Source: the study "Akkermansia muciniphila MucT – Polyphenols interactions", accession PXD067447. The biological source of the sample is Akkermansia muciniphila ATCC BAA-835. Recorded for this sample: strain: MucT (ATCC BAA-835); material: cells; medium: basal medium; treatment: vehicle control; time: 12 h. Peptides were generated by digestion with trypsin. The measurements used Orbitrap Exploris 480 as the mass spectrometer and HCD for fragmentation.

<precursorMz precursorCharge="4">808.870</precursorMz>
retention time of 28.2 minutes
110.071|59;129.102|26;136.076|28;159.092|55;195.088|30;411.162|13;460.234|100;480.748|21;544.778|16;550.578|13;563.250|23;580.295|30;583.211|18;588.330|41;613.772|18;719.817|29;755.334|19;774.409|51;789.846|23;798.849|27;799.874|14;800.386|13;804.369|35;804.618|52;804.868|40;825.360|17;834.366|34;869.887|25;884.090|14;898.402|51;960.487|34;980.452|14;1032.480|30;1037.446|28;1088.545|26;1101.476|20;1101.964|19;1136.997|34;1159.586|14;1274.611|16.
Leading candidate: HGTDGDGIRTDTPDASAAGYDAGAWWKPGMR [confident]
PTMs: none; Intensity explained: 92%; Cleavages seen: 20 of 30; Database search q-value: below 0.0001
Interpreted peaks:
110.071 imm(H)
136.076 imm(Y)
159.092 imm(W)
195.088 b2
411.162 b4
460.234 y4
480.748 y7²⁺
544.778 y9²⁺
563.250 b11²⁺
580.295 y10²⁺
583.211 b6
588.330 y5
613.772 b12²⁺
719.817 b14²⁺
755.334 b15²⁺
774.409 y6
789.846 b16-H2O²⁺
798.849 b16²⁺
804.369 prec-H2O⁴⁺
804.618 prec-NH3⁴⁺
804.868 prec-NH3⁴⁺+i
825.360 b17-H2O²⁺
834.366 b17²⁺
869.887 b18²⁺
884.090 y25³⁺
898.402 b19²⁺
960.487 y7
1032.480 y30³⁺
1037.446 b21²⁺
1088.545 y9
1101.476 b23²⁺
1136.997 b24²⁺
1159.586 y10
1274.611 y11